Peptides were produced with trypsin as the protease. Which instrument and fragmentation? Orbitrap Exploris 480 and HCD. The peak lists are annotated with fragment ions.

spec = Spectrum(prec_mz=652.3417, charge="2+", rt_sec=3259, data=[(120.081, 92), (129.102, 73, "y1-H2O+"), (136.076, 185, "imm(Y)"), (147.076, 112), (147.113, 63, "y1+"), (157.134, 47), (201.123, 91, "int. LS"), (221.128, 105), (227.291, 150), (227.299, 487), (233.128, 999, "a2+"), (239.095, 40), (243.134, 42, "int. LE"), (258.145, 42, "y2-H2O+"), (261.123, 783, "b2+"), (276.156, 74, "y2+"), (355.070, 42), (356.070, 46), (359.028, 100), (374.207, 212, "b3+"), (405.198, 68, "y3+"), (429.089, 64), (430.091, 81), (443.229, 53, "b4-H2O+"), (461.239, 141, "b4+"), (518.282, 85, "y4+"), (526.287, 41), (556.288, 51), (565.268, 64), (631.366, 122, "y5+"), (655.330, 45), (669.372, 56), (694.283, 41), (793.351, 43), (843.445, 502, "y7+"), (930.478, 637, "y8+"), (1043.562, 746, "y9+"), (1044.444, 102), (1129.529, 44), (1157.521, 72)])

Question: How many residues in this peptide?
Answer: A total of 11 residues.

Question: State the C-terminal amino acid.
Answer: K, that is, lysine.

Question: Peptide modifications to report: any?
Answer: No, none.

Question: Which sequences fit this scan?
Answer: PYLSPDILEEK
How sure: 99%

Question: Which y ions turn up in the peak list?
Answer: y1, y2, y3, y4, y5, y7, y8 and y9.

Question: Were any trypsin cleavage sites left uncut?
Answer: There are none.